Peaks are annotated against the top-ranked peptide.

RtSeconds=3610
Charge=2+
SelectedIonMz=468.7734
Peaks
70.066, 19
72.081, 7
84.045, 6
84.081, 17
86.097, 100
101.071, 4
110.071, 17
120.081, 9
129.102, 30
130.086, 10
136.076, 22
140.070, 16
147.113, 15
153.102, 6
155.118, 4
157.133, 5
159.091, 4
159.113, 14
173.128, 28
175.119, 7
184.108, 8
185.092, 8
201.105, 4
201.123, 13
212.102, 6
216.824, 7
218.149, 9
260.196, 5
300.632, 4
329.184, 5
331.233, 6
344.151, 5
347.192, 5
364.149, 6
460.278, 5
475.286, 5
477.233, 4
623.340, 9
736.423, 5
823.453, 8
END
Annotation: 147.113 = y1; 260.196 = y2; 331.233 = y3; 460.278 = y4; 623.340 = y5; 736.423 = y6; 823.453 = y7; 201.123 = b2; 129.102 = y1-H2O; 130.086 = y1-NH3; 173.128 = a2; 364.149 = int. YEA; 477.233 = int. IYEA; 84.045 = immonium E-H2O; 84.081 = immonium K-NH3; 86.097 = immonium L/I; 136.076 = immonium Y
Possible peptides:
* LSIYEALK, 99%
Elemental formula: C44H73N9O13
Calculated mass: 935.5328 Da
Explained intensity: 62%
Bonds covered: 7 of 7
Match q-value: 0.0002
Precursor neutral mass: 935.532 Da

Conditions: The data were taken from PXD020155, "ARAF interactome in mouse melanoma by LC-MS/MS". The material is from Mus musculus. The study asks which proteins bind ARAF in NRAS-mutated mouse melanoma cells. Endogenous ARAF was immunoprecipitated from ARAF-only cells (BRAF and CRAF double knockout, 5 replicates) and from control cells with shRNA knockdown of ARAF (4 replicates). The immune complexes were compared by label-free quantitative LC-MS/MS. Sample conditions: strain: NRAS-mutated mouse melanoma cells; material: cultured melanoma cells; medium: HAM F-12 with 10% fetal bovine serum; extract: anti-ARAF immunoprecipitation, on-bead tryptic digest. Proteolysis: trypsin. Fragmentation: HCD; instrument: Q Exactive HF-X.